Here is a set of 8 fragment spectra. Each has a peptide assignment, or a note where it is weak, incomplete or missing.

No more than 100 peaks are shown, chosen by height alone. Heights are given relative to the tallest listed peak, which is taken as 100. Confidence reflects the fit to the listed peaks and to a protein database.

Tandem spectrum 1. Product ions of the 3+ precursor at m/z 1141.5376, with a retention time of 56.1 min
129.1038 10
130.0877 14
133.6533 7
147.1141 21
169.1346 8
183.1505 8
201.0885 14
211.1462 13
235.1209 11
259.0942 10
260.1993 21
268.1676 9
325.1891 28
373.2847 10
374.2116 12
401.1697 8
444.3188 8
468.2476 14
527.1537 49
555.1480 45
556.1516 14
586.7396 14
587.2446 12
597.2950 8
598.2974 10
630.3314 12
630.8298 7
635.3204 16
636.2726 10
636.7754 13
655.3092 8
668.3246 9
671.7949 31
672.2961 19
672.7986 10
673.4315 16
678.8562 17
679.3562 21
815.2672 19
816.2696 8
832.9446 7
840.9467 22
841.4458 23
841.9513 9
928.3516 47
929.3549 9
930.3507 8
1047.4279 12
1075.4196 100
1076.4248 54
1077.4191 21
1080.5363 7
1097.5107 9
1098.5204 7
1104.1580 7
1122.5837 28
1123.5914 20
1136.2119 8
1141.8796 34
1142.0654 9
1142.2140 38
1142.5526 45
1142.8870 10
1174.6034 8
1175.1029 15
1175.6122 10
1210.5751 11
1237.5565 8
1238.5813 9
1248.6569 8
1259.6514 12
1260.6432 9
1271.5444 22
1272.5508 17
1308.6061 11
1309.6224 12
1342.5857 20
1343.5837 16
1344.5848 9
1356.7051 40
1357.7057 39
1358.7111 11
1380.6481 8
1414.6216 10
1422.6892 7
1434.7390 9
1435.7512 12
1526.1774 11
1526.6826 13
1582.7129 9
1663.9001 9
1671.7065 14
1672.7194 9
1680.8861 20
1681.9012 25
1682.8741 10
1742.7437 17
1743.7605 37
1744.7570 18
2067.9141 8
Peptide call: C[Carbamidomethyl]C[Carbamidomethyl]N[Ammonia-loss]HPYLFPVAAEEAPLNPHGNYDTQALIK
P(correct): 0.75
Other contenders: another sequence or form, 0.25
Neutral mass: 3421.591 Da
Identified fragments: y(1) (147.1141), y(2) (260.1993), y(3) (373.2847), y(4) (444.3188), y(6) (673.4315), y(10) (1122.5837), y(11) (1259.6514), y(11)++ (630.3314), y(12) (1356.7051), y(12)++ (678.8562), y(15) (1680.8861), y(15)++ (840.9467), y(22)++ (1174.6034), y(26)++ (1434.7390), b(4) (555.1480), b(6) (815.2672), b(7) (928.3516), b(8) (1075.4196), b(9)++ (586.7396), b(10) (1271.5444), b(10)++ (636.2726), b(11) (1342.5857), b(11)++ (671.7949), b(14) (1671.7065), b(15) (1742.7437), y(1)-H2O (129.1038), y(1)-NH3 (130.0877), a(4) (527.1537), a(8) (1047.4279), PL-CO internal (183.1505), AE internal (201.0885), PL internal (211.1462), HP internal (235.1209), EE internal (259.0942), PVA internal (268.1676), PLN internal (325.1891), PYL internal (374.2116), AAEE internal (401.1697), PVAAE internal (468.2476), PVAAEE internal (597.2950), b(4) isotope (556.1516), b(9)++ isotope (587.2446), y(11)++ isotope (630.8298), b(10)++ isotope (636.7754), b(11)++ isotope (672.2961), b(11)++ 2nd isotope (672.7986), y(12)++ isotope (679.3562), b(6) isotope (816.2696), y(15)++ isotope (841.4458), y(15)++ 2nd isotope (841.9513), b(7) isotope (929.3549), b(7) 2nd isotope (930.3507), b(8) isotope (1076.4248), b(8) 2nd isotope (1077.4191), y(10) isotope (1123.5914), y(22)++ isotope (1175.1029), y(22)++ 2nd isotope (1175.6122), b(10) isotope (1272.5508), b(11) isotope (1343.5837), b(11) 2nd isotope (1344.5848), y(12) isotope (1357.7057), y(12) 2nd isotope (1358.7111), b(14) isotope (1672.7194), y(15) isotope (1681.9012)

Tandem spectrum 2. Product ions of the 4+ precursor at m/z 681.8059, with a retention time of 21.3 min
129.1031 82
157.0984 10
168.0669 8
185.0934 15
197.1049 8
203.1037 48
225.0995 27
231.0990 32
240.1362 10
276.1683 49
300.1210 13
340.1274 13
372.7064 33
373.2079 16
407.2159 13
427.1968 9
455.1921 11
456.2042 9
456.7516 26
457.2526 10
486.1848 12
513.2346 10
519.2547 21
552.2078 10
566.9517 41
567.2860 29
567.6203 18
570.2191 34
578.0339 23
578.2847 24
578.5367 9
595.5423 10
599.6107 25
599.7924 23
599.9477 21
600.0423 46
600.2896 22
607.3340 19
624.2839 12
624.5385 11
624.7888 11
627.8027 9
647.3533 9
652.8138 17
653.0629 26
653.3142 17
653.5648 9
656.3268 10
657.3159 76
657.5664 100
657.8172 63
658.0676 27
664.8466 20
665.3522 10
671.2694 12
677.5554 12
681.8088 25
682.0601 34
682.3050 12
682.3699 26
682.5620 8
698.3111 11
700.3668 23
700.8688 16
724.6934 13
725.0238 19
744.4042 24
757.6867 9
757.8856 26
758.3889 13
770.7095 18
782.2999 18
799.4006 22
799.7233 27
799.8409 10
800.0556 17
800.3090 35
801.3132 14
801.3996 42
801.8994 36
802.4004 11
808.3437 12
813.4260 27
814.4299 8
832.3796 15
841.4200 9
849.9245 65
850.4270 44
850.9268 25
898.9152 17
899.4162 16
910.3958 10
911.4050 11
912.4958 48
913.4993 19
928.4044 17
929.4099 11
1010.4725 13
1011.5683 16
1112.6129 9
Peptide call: TESHDTEKPSDADTTVVS[Phospho]PKNETR
P(correct): 0.99
Formula: C107H175N32O49P; Monoisotopic mass: 2723.1923 Da; Bond coverage: 15 of 23; Neutral mass: 2723.194 Da
Identified fragments: y(2) (276.1683), y(4) (519.2547), y(5) (647.3533), y(6) (744.4042), y(6)++ (372.7064), y(7) (911.4050), y(7)++ (456.2042), y(8) (1010.4725), y(11)++ (656.3268), y(16)++ (898.9152), y(16)+++ (599.6107), y(22)++++ (624.2839), b(2) (231.0990), b(4) (455.1921), b(5) (570.2191), b(6) (671.2694), b(7) (800.3090), b(8) (928.4044), b(9)++ (513.2346), b(15)++ (808.3437), y(7)-H3PO4 (813.4260), y(7)-H3PO4++ (407.2159), y(8)-H3PO4 (912.4958), y(8)-H3PO4++ (456.7516), y(9)-H3PO4 (1011.5683), y(10)-H3PO4 (1112.6129), y(11)-H3PO4++ (607.3340), y(12)-H3PO4++ (664.8466), y(13)-H3PO4++ (700.3668), y(14)-H3PO4++ (757.8856), y(15)-H3PO4++ (801.3996), y(16)-H3PO4++ (849.9245), b(3)-H2O (300.1210), b(5)-H2O (552.2078), b(7)-H2O (782.2999), b(8)-H2O (910.3958), b(15)-NH3++ (799.8409), a(2) (203.1037), a(4) (427.1968), precursor-H3PO4++++ (657.3159), precursor-NH3++++ (677.5554), precursor++++ (681.8088), PS-CO internal (157.0984), PS internal (185.0934), SH-CO internal (197.1049), SH internal (225.0995), SHD internal (340.1274), PSDAD internal (486.1848), y(6)++ isotope (373.2079), y(8)-H3PO4++ isotope (457.2526), y(16)+++ isotope (599.9477), y(22)++++ isotope (624.5385), y(22)++++ 2nd isotope (624.7888), precursor-H3PO4++++ isotope (657.5664), precursor-H3PO4++++ 2nd isotope (657.8172), precursor-H3PO4++++ 3rd isotope (658.0676), y(12)-H3PO4++ isotope (665.3522), precursor++++ isotope (682.0601), precursor++++ 2nd isotope (682.3050), precursor++++ 3rd isotope (682.5620), y(13)-H3PO4++ isotope (700.8688), y(14)-H3PO4++ isotope (758.3889), b(7) isotope (801.3132), y(15)-H3PO4++ isotope (801.8994), y(15)-H3PO4++ 2nd isotope (802.4004), y(7)-H3PO4 isotope (814.4299), y(16)-H3PO4++ isotope (850.4270), y(16)-H3PO4++ 2nd isotope (850.9268), y(16)++ isotope (899.4162), y(8)-H3PO4 isotope (913.4993), b(8) isotope (929.4099)

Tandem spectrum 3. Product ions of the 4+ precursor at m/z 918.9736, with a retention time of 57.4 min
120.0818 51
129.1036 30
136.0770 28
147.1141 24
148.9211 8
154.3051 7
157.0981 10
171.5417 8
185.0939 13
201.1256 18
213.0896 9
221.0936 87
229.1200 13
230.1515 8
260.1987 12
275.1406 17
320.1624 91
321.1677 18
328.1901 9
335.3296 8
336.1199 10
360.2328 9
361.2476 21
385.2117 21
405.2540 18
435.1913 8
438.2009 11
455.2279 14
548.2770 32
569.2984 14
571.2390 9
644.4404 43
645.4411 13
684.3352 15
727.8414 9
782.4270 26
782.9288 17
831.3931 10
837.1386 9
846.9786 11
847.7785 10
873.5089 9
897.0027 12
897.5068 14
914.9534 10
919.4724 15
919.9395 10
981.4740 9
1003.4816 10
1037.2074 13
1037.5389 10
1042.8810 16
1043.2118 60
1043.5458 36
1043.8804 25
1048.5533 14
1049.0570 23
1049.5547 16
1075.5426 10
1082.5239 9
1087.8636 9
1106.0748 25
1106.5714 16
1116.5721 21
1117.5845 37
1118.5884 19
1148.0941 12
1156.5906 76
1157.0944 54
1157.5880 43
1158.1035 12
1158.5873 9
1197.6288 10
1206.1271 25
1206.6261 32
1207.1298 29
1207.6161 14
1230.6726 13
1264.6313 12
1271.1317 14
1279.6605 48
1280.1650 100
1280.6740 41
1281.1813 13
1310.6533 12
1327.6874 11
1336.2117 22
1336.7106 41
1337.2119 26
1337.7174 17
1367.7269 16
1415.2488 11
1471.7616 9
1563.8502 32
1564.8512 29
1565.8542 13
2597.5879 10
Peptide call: YGVIDPSNGVIFVTDTSDTKPVHIDENN[Deamidated]GLITIK
P(correct): 0.95
Other contenders: YGVIDPSNGVIFVTDTSDTKPVHIDEN[Deamidated]NGLITIK, 0.05
Formula: C163H258N40O56; Monoisotopic mass: 3671.8570 Da; Bond coverage: 19 of 33; Neutral mass: 3671.865 Da
Identified fragments for the first candidate: y(1) (147.1141), y(2) (260.1987), y(3) (361.2476), y(6) (644.4404), y(8) (873.5089), y(10) (1117.5845), y(11) (1230.6726), y(12) (1367.7269), y(14) (1563.8502), y(14)++ (782.4270), y(16)++ (897.0027), y(19)++ (1048.5533), y(20)++ (1106.0748), y(21)++ (1156.5906), y(22)++ (1206.1271), y(23)++ (1279.6605), y(24)++ (1336.2117), b(2) (221.0936), b(3) (320.1624), b(5) (548.2770), y(1)-H2O (129.1036), y(21)-NH3++ (1148.0941), y(22)-NH3++ (1197.6288), y(24)-NH3++ (1327.6874), GV internal (157.0981), PS internal (185.0939), VT internal (201.1256), DP internal (213.0896), ID internal (229.1200), TK internal (230.1515), VID internal (328.1901), VIF internal (360.2328), GVID internal (385.2117), PSNGV internal (455.2279), imm F (120.0818), imm Y (136.0770), b(3) isotope (321.1677), y(6) isotope (645.4411), y(14)++ isotope (782.9288), y(16)++ isotope (897.5068), y(19)++ isotope (1049.0570), y(19)++ 2nd isotope (1049.5547), y(20)++ isotope (1106.5714), y(10) isotope (1118.5884), y(21)++ isotope (1157.0944), y(21)++ 2nd isotope (1157.5880), y(22)++ isotope (1206.6261), y(22)++ 2nd isotope (1207.1298), y(23)++ isotope (1280.1650), y(23)++ 2nd isotope (1280.6740), y(23)++ 3rd isotope (1281.1813), y(24)++ isotope (1336.7106), y(24)++ 2nd isotope (1337.2119), y(24)++ 3rd isotope (1337.7174), y(14) isotope (1564.8512), y(14) 2nd isotope (1565.8542)

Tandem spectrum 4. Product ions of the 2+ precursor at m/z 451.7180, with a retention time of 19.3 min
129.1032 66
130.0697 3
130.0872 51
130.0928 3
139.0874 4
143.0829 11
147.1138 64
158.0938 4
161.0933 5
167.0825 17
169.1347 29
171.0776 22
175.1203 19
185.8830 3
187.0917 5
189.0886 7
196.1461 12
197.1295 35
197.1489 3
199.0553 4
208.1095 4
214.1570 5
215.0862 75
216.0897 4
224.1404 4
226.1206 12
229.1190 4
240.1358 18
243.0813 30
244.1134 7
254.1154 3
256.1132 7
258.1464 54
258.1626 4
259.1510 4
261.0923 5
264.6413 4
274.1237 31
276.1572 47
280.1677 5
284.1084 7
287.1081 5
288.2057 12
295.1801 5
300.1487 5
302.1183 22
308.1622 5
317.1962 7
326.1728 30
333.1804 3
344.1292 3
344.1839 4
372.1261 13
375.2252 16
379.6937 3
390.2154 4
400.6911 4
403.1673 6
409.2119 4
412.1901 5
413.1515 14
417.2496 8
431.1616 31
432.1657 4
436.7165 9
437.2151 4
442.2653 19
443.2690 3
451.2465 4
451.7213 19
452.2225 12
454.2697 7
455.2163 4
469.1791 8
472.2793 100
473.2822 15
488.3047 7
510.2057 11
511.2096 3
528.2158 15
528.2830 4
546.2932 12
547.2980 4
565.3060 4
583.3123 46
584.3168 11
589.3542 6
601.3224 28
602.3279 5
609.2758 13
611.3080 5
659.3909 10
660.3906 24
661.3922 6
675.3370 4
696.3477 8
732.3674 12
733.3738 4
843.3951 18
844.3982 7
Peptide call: ST[Dehydrated]MEPVEK
P(correct): 0.55
Other contenders: S[Dehydrated]TMEPVEK, 0.30; another sequence or form, 0.15
Neutral mass: 901.421 Da
Identified fragments for the first candidate: y(1) (147.1138), y(2) (276.1572), y(3) (375.2252), y(4) (472.2793), y(5) (601.3224), y(6) (732.3674), b(2) (171.0776), b(3) (302.1183), b(4) (431.1616), b(5) (528.2158), y(1)-H2O (129.1032), y(1)-NH3 (130.0872), y(2)-H2O (258.1464), y(4)-H2O (454.2697), y(5)-H2O (583.3123), b(3)-H2O (284.1084), b(4)-H2O (413.1515), b(5)-H2O (510.2057), b(6)-H2O (609.2758), a(2) (143.0829), a(3) (274.1237), a(4) (403.1673), precursor++ (451.7213), PV-CO internal (169.1347), T[Dehydrated]M-CO internal (187.0917), PV internal (197.1295), T[Dehydrated]M internal (215.0862), VE internal (229.1190), ME-H2O internal (243.0813), ME internal (261.0923), EPV-H2O internal (308.1622), EPV internal (326.1728), T[Dehydrated]ME internal (344.1292), EPVE internal (455.2163), T[Dehydrated]M internal isotope (216.0897), y(2)-H2O isotope (259.1510), b(4) isotope (432.1657), precursor++ isotope (452.2225), y(4) isotope (473.2822), b(5)-H2O isotope (511.2096), y(5)-H2O isotope (584.3168), y(5) isotope (602.3279), y(6) isotope (733.3738)

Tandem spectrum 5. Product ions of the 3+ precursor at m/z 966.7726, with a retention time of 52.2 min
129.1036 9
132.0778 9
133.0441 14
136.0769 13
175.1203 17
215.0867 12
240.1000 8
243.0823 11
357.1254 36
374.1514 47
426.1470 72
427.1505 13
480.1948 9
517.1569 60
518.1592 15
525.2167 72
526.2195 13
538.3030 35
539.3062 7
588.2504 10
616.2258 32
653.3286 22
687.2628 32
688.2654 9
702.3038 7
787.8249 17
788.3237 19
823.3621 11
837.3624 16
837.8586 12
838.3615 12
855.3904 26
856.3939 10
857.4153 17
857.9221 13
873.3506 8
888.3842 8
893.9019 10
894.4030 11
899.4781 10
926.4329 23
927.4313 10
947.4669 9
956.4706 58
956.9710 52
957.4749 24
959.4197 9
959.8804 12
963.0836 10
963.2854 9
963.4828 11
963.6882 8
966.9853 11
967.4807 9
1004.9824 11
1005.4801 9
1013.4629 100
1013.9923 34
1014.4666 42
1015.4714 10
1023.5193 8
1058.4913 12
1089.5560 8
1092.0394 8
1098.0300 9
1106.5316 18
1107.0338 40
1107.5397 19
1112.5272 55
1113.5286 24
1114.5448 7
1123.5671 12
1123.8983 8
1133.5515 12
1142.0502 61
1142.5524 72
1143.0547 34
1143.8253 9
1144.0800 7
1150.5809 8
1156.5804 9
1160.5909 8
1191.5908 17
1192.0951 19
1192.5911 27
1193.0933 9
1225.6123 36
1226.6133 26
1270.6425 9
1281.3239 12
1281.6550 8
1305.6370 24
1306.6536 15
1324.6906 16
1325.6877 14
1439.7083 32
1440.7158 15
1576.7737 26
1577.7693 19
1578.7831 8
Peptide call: C[Pyro-carbamidomethyl]VNC[Carbamidomethyl]VAWNPTHHDVLVSASDDYSLR
P(correct): 0.75
Other contenders: another sequence or form, 0.25
Neutral mass: 2897.296 Da
Identified fragments: y(1) (175.1203), y(4) (538.3030), y(5) (653.3286), y(7) (855.3904), y(8) (926.4329), y(9) (1013.4629), y(10) (1112.5272), y(11) (1225.6123), y(12) (1324.6906), y(13) (1439.7083), y(14) (1576.7737), y(15)++ (857.4153), y(17)++ (956.4706), y(19)++ (1106.5316), y(20)++ (1142.0502), y(21)++ (1191.5908), b(2) (243.0823), b(3) (357.1254), b(4) (517.1569), b(5) (616.2258), b(6) (687.2628), b(7) (873.3506), b(13)++ (787.8249), b(14)++ (837.3624), b(15)++ (893.9019), y(17)-H2O++ (947.4669), y(18)-NH3++ (1004.9824), y(19)-NH3++ (1098.0300), y(20)-NH3++ (1133.5515), a(2) (215.0867), VNC[Carbamidomethyl] internal (374.1514), imm C(cam) (133.0441), imm Y (136.0769), b(4) isotope (518.1592), y(4) isotope (539.3062), b(6) isotope (688.2654), b(13)++ isotope (788.3237), b(14)++ isotope (837.8586), b(14)++ 2nd isotope (838.3615), y(7) isotope (856.3939), y(15)++ isotope (857.9221), b(15)++ isotope (894.4030), y(8) isotope (927.4313), y(17)++ isotope (956.9710), y(17)++ 2nd isotope (957.4749), y(18)-NH3++ isotope (1005.4801), y(9) isotope (1014.4666), y(9) 2nd isotope (1015.4714), y(19)++ isotope (1107.0338), y(19)++ 2nd isotope (1107.5397), y(10) isotope (1113.5286), y(20)++ isotope (1142.5524), y(20)++ 2nd isotope (1143.0547), y(21)++ isotope (1192.0951), y(21)++ 2nd isotope (1192.5911), y(21)++ 3rd isotope (1193.0933), y(11) isotope (1226.6133), y(12) isotope (1325.6877), y(13) isotope (1440.7158), y(14) isotope (1577.7693), y(14) 2nd isotope (1578.7831)

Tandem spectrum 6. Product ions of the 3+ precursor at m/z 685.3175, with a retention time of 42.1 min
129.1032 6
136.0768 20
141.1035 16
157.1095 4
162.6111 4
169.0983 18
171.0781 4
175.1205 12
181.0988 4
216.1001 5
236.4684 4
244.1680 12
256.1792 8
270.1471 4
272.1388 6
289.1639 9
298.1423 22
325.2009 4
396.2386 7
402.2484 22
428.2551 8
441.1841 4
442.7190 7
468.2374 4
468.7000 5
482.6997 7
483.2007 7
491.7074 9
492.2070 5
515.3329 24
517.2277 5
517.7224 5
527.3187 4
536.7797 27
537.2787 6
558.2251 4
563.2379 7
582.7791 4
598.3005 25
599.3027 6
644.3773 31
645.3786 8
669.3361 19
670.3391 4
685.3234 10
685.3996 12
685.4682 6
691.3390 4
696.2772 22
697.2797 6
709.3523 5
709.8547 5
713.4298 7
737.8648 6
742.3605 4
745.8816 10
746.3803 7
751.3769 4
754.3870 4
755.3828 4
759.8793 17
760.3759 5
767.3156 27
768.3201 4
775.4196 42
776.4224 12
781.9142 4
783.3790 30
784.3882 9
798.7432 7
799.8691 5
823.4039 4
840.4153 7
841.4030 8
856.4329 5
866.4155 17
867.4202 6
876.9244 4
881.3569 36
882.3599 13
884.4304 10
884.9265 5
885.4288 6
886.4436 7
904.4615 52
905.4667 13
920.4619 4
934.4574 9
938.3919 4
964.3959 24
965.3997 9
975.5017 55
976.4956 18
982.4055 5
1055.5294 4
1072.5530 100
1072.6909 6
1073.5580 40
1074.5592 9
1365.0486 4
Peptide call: RVS[Phospho]ASDANTPAEMELLNR
P(correct): 0.95
Formula: C80H137N26O33PS; Monoisotopic mass: 2052.9300 Da; Bond coverage: 13 of 17; Neutral mass: 2052.931 Da
Identified fragments: y(1) (175.1205), y(2) (289.1639), y(3) (402.2484), y(4) (515.3329), y(5) (644.3773), y(6) (775.4196), y(7) (904.4615), y(8) (975.5017), y(9) (1072.5530), y(9)++ (536.7797), b(2) (256.1792), b(6) (696.2772), b(7) (767.3156), b(8) (881.3569), b(8)++ (441.1841), b(9) (982.4055), b(9)++ (491.7074), y(1)-H2O (157.1095), y(2)-NH3 (272.1388), y(7)-H2O (886.4436), y(9)-NH3 (1055.5294), b(3)-H3PO4 (325.2009), b(4)-H3PO4 (396.2386), b(5)-H2O (563.2379), b(6)-H3PO4 (598.3005), b(7)-H3PO4 (669.3361), b(8)-H3PO4 (783.3790), b(9)-H3PO4 (884.4304), b(9)-H2O (964.3959), b(9)-H3PO4++ (442.7190), b(9)-H2O++ (482.6997), precursor+++ (685.3234), PA-CO internal (141.1035), PA internal (169.0983), NT internal (216.1001), TPA internal (270.1471), PAE internal (298.1423), PAEME internal (558.2251), b(9)-H2O++ isotope (483.2007), b(9)++ isotope (492.2070), y(9)++ isotope (537.2787), b(6)-H3PO4 isotope (599.3027), y(5) isotope (645.3786), b(7)-H3PO4 isotope (670.3391), b(6) isotope (697.2797), b(7) isotope (768.3201), y(6) isotope (776.4224), b(8)-H3PO4 isotope (784.3882), b(8) isotope (882.3599), b(9)-H3PO4 isotope (885.4288), y(7) isotope (905.4667), b(9)-H2O isotope (965.3997), y(9) isotope (1073.5580), y(9) 2nd isotope (1074.5592)

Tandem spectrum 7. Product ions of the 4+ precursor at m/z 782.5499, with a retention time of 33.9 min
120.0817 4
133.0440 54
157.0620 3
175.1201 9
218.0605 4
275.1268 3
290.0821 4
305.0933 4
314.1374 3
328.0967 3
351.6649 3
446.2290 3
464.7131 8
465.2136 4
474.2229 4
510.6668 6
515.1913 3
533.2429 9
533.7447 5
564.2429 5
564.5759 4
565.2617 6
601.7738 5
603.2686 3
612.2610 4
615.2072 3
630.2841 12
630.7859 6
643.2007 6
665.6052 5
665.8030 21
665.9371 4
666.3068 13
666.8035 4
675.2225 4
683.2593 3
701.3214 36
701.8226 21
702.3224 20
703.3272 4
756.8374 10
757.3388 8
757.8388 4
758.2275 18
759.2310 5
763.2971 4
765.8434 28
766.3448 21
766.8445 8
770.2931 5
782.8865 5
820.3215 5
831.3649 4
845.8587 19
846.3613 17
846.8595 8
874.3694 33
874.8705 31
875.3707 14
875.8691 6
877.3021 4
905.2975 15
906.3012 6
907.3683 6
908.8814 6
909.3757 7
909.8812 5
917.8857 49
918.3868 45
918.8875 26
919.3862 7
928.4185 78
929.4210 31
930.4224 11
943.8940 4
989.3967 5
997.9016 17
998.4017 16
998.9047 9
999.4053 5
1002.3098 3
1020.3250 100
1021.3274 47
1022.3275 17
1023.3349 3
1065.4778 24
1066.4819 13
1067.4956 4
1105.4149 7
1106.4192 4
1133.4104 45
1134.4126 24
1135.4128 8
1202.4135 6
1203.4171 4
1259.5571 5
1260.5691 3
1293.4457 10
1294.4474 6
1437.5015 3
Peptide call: C[Pyro-carbamidomethyl]TTC[Carbamidomethyl]HDFDLC[Carbamidomethyl]SGC[Carbamidomethyl]EAAGHHPEHC[Carbamidomethyl]MVR
P(correct): 0.70
Other contenders: another sequence or form, 0.30
Neutral mass: 3126.170 Da
Identified fragments: y(1) (175.1201), y(4) (565.2617), y(5)++ (351.6649), y(6) (831.3649), y(7) (928.4185), y(7)++ (464.7131), y(8) (1065.4778), y(8)++ (533.2429), y(9)++ (601.7738), y(10) (1259.5571), y(10)++ (630.2841), y(11)++ (665.8030), y(12)++ (701.3214), y(13)++ (765.8434), y(14)++ (845.8587), y(14)+++ (564.2429), y(15)++ (874.3694), y(16)++ (917.8857), y(16)+++ (612.2610), y(17)++ (997.9016), y(17)+++ (665.6052), b(5) (643.2007), b(6) (758.2275), b(7) (905.2975), b(8) (1020.3250), b(8)++ (510.6668), b(9) (1133.4104), b(10) (1293.4457), b(12) (1437.5015), y(13)-H2O++ (756.8374), y(16)-H2O++ (908.8814), y(17)-NH3++ (989.3967), b(3)-H2O (328.0967), b(8)-H2O (1002.3098), a(5) (615.2072), a(7) (877.3021), a(9) (1105.4149), GC[Carbamidomethyl] internal (218.0605), HH internal (275.1268), C[Carbamidomethyl]E internal (290.0821), C[Carbamidomethyl]SG internal (305.0933), HDFD internal (515.1913), imm F (120.0817), imm C(cam) (133.0440), y(7)++ isotope (465.2136), y(8)++ isotope (533.7447), y(14)+++ isotope (564.5759), y(10)++ isotope (630.7859), y(17)+++ isotope (665.9371), y(11)++ isotope (666.3068), y(11)++ 2nd isotope (666.8035), y(12)++ isotope (701.8226), y(12)++ 2nd isotope (702.3224), y(13)-H2O++ isotope (757.3388), y(13)-H2O++ 2nd isotope (757.8388), b(6) isotope (759.2310), y(13)++ isotope (766.3448), y(13)++ 2nd isotope (766.8445), y(14)++ isotope (846.3613), y(14)++ 2nd isotope (846.8595), y(15)++ isotope (874.8705), y(15)++ 2nd isotope (875.3707), y(15)++ 3rd isotope (875.8691), b(7) isotope (906.3012), y(16)-H2O++ isotope (909.3757), y(16)-H2O++ 2nd isotope (909.8812), y(16)++ isotope (918.3868), y(16)++ 2nd isotope (918.8875), y(16)++ 3rd isotope (919.3862), y(7) isotope (929.4210), y(7) 2nd isotope (930.4224), y(17)++ isotope (998.4017), y(17)++ 2nd isotope (998.9047), y(17)++ 3rd isotope (999.4053), b(8) isotope (1021.3274), b(8) 2nd isotope (1022.3275), b(8) 3rd isotope (1023.3349), y(8) isotope (1066.4819), a(9) isotope (1106.4192), b(9) isotope (1134.4126), b(9) 2nd isotope (1135.4128), y(10) isotope (1260.5691), b(10) isotope (1294.4474)

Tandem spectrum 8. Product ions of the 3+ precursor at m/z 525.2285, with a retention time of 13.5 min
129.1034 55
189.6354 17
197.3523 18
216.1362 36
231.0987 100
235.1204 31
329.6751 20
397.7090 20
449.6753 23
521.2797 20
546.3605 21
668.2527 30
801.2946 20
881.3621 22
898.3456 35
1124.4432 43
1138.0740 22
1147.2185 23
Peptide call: HPSKPEPSGEC[Carbamidomethyl]HPD
P(correct): 0.90
Formula: C65H96N20O24S; Monoisotopic mass: 1572.6627 Da; Bond coverage: 5 of 13; Neutral mass: 1572.664 Da
Identified fragments: y(2) (231.0987), y(7) (801.2946), y(8) (898.3456), y(8)++ (449.6753), y(10) (1124.4432), b(2) (235.1204), b(6)-H2O++ (329.6751), SK internal (216.1362), PSGEC[Carbamidomethyl]H internal (668.2527)

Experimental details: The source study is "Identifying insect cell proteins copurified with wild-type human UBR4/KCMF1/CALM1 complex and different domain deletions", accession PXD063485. Source species: Trichoplusia ni. Recorded for this sample: strain: High Five cells; material: purified recombinant human UBR4/KCMF1/CALM1 complex with copurified insect proteins; extract: HisTrap affinity and size-exclusion purification. enzyme=trypsin. Acquisition details: instrument Orbitrap Exploris 480, fragmentation HCD.